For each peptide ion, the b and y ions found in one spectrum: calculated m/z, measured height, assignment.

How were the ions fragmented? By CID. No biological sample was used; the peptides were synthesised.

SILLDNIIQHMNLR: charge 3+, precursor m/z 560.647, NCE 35
175.119; 2 y1 | 201.123; 57 b2 | 267.147; 1 y4²⁺ | 288.203; 2 y2
314.207; 46 b3 | 335.676; 6 y5²⁺ | 399.706; 12 y6²⁺ | 402.246; 3 y3
427.292; 22 b4 | 456.248; 33 y7²⁺ | 512.790; 14 y8²⁺ | 533.286; 18 y4
542.318; 63 b5 | 569.811; 34 y9²⁺ | 627.325; 187 y10²⁺ | 656.361; 1 b6
670.345; 7 y5 | 683.867; 178 y11²⁺ | 696.869; 3 b12²⁺ | 740.409; 999 y12²⁺
753.411; 3 b13²⁺ | 769.445; 5 b7 | 796.951; 2 y13²⁺ | 798.404; 5 y6
882.529; 1 b8 | 911.488; 3 y7 | 1010.588; 1 b9 | 1024.572; 1 y8
1253.642; 1 y10

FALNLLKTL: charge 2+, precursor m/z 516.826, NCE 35
219.113; 494 b2 | 233.150; 846 y2 | 294.210; 4 y5²⁺ | 332.197; 267 b3
351.231; 8 y6²⁺ | 361.245; 882 y3 | 407.773; 315 y7²⁺ | 443.292; 66 y8²⁺
446.240; 292 b4 | 451.279; 705 b8²⁺ | 474.329; 999 y4 | 559.324; 504 b5
587.413; 345 y5 | 672.408; 829 b6 | 701.456; 759 y6 | 800.503; 943 b7
814.540; 915 y7 | 885.577; 73 y8 | 901.551; 740 b8

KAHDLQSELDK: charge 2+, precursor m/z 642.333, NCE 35
200.139; 21 b2 | 262.140; 75 y2 | 283.158; 4 b5²⁺ | 296.153; 2 y5²⁺
337.198; 57 b3 | 347.188; 5 b6²⁺ | 360.182; 1 y6²⁺ | 375.224; 89 y3
452.225; 141 b4 | 455.225; 33 b8²⁺ | 504.266; 33 y4 | 511.767; 40 b9²⁺
542.767; 999 y9²⁺ | 565.309; 70 b5 | 569.280; 110 b10²⁺ | 578.286; 462 y10²⁺
591.298; 135 y5 | 693.368; 72 b6 | 719.357; 68 y6 | 780.400; 29 b7
832.441; 317 y7 | 909.442; 114 b8 | 947.468; 321 y8 | 1022.527; 152 b9
1084.527; 211 y9 | 1137.553; 251 b10 | 1155.564; 168 y10

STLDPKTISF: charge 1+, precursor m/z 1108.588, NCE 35
366.202; 2 y3 | 417.198; 10 b4 | 467.250; 10 y4 | 514.251; 11 b5
595.345; 14 y5 | 642.346; 52 b6 | 692.398; 999 y6 | 743.393; 103 b7
807.425; 26 y7 | 856.477; 615 b8 | 920.509; 14 y8 | 943.509; 211 b9
1021.556; 3 y9

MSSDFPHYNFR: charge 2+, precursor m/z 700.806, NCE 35
219.080; 12 b2 | 306.112; 4 b3 | 322.187; 25 y2 | 368.680; 101 y5²⁺
417.206; 63 y6²⁺ | 421.139; 61 b4 | 436.230; 99 y3 | 483.195; 1 b8²⁺
490.741; 102 y7²⁺ | 540.216; 63 b9²⁺ | 548.254; 48 y8²⁺ | 568.207; 75 b5
591.770; 228 y9²⁺ | 599.294; 175 y4 | 613.750; 5 b10²⁺ | 635.286; 141 y10²⁺
665.260; 33 b6 | 736.353; 108 y5 | 802.319; 63 b7 | 833.405; 999 y6
965.382; 63 b8 | 980.474; 174 y7 | 1079.425; 29 b9 | 1095.501; 43 y8
1182.533; 44 y9 | 1226.494; 27 b10 | 1269.565; 27 y10

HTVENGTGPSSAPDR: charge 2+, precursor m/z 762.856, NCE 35
239.114; 357 b2 | 338.182; 38 b3 | 365.180; 51 y7²⁺ | 387.199; 361 y3
444.215; 63 y9²⁺ | 458.236; 83 y4 | 467.225; 161 b4 | 472.725; 90 y10²⁺
529.747; 26 y11²⁺ | 534.241; 42 b11²⁺ | 545.268; 177 y5 | 569.760; 800 b12²⁺
581.268; 211 b5 | 632.300; 157 y6 | 638.289; 122 b6 | 643.802; 131 y13²⁺
694.326; 141 y14²⁺ | 729.353; 562 y7 | 739.337; 155 b7 | 786.374; 397 y8
796.358; 141 b8 | 887.422; 216 y9 | 944.443; 550 y10 | 980.443; 71 b10
1058.486; 418 y11 | 1138.512; 776 b12 | 1187.529; 452 y12 | 1286.597; 999 y13
1350.592; 165 b14 | 1387.645; 259 y14

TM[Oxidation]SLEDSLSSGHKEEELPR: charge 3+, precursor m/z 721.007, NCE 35
249.090; 31 b2 | 272.172; 16 y2 | 322.174; 3 y5²⁺ | 336.122; 22 b3
385.256; 25 y3 | 449.206; 19 b4 | 514.298; 49 y4 | 519.272; 21 y8²⁺
547.783; 28 y9²⁺ | 578.249; 22 b5 | 591.299; 53 y10²⁺ | 631.272; 36 b12²⁺
634.815; 54 y11²⁺ | 643.341; 55 y5 | 691.357; 86 y12²⁺ | 693.276; 133 b6
695.319; 47 b13²⁺ | 734.873; 159 y13²⁺ | 759.841; 23 b14²⁺ | 772.384; 46 y6
792.387; 130 y14²⁺ | 824.362; 43 b15²⁺ | 856.908; 245 y15²⁺ | 900.479; 32 y7
913.450; 213 y16²⁺ | 945.425; 63 b17²⁺ | 956.966; 999 y17²⁺ | 1037.537; 18 y8
1067.456; 6 b10 | 1094.559; 7 y9 | 1124.478; 4 b11 | 1181.591; 15 y10
1261.536; 6 b12 | 1268.623; 3 y11 | 1468.739; 2 y13

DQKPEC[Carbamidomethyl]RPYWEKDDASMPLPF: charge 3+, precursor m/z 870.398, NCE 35
244.093; 2 b2 | 263.139; 131 y2 | 372.188; 5 b3 | 376.223; 12 y3
469.241; 3 b4 | 473.276; 33 y4 | 506.237; 2 b8²⁺ | 587.769; 2 b9²⁺
598.283; 11 b5 | 604.316; 11 y5 | 625.292; 2 y11²⁺ | 680.809; 8 b10²⁺
691.348; 7 y6 | 718.332; 10 y12²⁺ | 745.330; 36 b11²⁺ | 762.385; 18 y7
799.863; 13 y13²⁺ | 809.378; 21 b12²⁺ | 848.390; 17 y14²⁺ | 877.412; 5 y8
914.415; 9 b7 | 924.404; 52 b14²⁺ | 926.440; 5 y15²⁺ | 959.923; 20 b15²⁺
992.439; 5 y9 | 1003.439; 51 b16²⁺ | 1011.468; 33 b8 | 1068.959; 195 b17²⁺
1070.977; 15 y17²⁺ | 1117.486; 74 b18²⁺ | 1119.503; 318 y18²⁺ | 1120.534; 41 y10
1174.028; 851 b19²⁺ | 1174.531; 999 b9 | 1183.551; 20 y19²⁺ | 1222.554; 24 b20²⁺
1247.580; 2 y20²⁺ | 1249.577; 2 y11 | 1360.610; 4 b10 | 1435.656; 2 y12
1489.653; 8 b11 | 1598.720; 1 y13 | 1617.748; 1 b12 | 1695.772; 1 y14
1732.775; 1 b13 | 1847.802; 1 b14 | 1918.839; 1 b15

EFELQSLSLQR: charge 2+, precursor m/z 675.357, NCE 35
277.118; 33 b2 | 303.178; 125 y2 | 308.692; 1 y5²⁺ | 352.208; 1 y6²⁺
406.161; 84 b3 | 416.238; 213 y7²⁺ | 416.262; 213 y3 | 503.294; 999 y4
519.245; 79 b4 | 537.301; 41 y9²⁺ | 610.835; 12 y10²⁺ | 616.378; 231 y5
647.304; 147 b5 | 703.410; 760 y6 | 734.336; 55 b6 | 831.468; 461 y7
847.420; 198 b7 | 934.452; 58 b8 | 944.552; 184 y8 | 1047.536; 28 b9
1073.595; 101 y9 | 1175.594; 54 b10 | 1220.663; 3 y10

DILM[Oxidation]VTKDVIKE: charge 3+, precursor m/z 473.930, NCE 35
148.060; 5 y1 | 195.123; 1 y3²⁺ | 229.118; 104 b2 | 244.658; 7 y4²⁺
276.155; 9 y2 | 302.171; 4 y5²⁺ | 342.202; 29 b3 | 366.219; 19 y6²⁺
389.239; 98 y3 | 409.228; 45 b7²⁺ | 416.742; 21 y7²⁺ | 466.277; 30 y8²⁺
466.742; 30 b8²⁺ | 488.308; 13 y4 | 489.238; 9 b4 | 516.276; 23 b9²⁺
539.794; 40 y9²⁺ | 572.818; 7 b10²⁺ | 596.336; 999 y10²⁺ | 603.335; 59 y5
636.865; 13 b11²⁺ | 652.878; 3 y11²⁺ | 689.354; 22 b6 | 731.430; 3 y6
817.449; 3 b7 | 832.477; 2 y7 | 931.546; 1 y8 | 932.476; 24 b8
1031.544; 4 b9 | 1144.628; 5 b10

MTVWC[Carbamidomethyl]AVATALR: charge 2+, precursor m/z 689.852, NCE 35
233.095; 47 b2 | 288.203; 132 y2 | 332.164; 83 b3 | 351.219; 3 y7²⁺
359.240; 246 y3 | 431.234; 74 y8²⁺ | 460.288; 746 y4 | 518.243; 235 b4
524.274; 236 y9²⁺ | 531.325; 927 y5 | 573.808; 324 y10²⁺ | 624.332; 131 y11²⁺
630.393; 463 y6 | 678.274; 149 b5 | 701.430; 619 y7 | 749.311; 150 b6
848.379; 335 b7 | 861.461; 942 y8 | 919.416; 298 b8 | 1020.464; 115 b9
1047.540; 999 y9 | 1091.501; 72 b10 | 1146.609; 230 y10 | 1204.585; 109 b11
1247.656; 23 y11

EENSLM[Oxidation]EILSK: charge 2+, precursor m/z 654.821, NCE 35
234.145; 456 y2 | 259.092; 69 b2 | 295.181; 8 y5²⁺ | 347.229; 734 y3
373.135; 14 b3 | 425.241; 23 y7²⁺ | 460.167; 231 b4 | 460.313; 231 y4
468.757; 28 y8²⁺ | 525.779; 275 y9²⁺ | 573.251; 61 b5 | 589.356; 520 y5
590.300; 80 y10²⁺ | 720.287; 35 b6 | 736.391; 999 y6 | 849.329; 372 b7
849.475; 372 y7 | 936.507; 321 y8 | 962.414; 101 b8 | 1050.550; 306 y9
1075.498; 147 b9 | 1162.530; 58 b10 | 1179.593; 6 y10